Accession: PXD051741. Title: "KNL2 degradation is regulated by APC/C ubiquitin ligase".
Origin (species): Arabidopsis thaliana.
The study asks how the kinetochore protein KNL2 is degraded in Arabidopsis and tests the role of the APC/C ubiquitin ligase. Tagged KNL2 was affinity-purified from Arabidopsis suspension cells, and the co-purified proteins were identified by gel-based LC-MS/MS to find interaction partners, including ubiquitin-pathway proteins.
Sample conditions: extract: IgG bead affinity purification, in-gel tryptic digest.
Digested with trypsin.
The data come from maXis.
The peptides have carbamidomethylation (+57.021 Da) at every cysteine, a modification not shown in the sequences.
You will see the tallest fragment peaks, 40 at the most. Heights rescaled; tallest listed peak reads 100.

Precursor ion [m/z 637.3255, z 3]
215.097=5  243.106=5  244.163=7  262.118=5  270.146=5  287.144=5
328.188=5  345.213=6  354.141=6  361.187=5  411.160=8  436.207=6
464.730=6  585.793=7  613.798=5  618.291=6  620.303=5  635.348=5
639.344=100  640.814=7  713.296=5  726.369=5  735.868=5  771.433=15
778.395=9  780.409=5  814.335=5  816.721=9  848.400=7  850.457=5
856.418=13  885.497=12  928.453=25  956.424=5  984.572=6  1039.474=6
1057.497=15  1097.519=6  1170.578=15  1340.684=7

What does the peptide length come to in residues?
Peptide length = 17 residues.

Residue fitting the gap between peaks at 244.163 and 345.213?
The difference is 101.050, which corresponds to threonine (T), residue mass 101.048.

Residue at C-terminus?
That is lysine (K).

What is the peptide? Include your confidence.
VVENQGLLESMDHLTPK
Confidence: 0.99
Could also be: none

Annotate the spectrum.
y2 +PK 244.163 | y3 +T 345.213 | y8 928.453 | y8²⁺ 464.730 | y9 +E 1057.497 | y10 +L 1170.578 | y10²⁺ 585.793 | y12 +GL 1340.684 | y15²⁺ +ENQ 856.418 | b3 +VVE 328.188 | y13-NH3²⁺ 726.369

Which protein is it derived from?
Sequence-specific DNA binding transcription factor (HRA1, Q8RWY5), residues 201 to 217 (other genes whose proteins hold it: 1).

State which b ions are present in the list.
b3.

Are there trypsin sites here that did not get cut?
Count: 0.

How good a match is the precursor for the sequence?
We calculate m/z 637.3278, so the error is -3.6 ppm.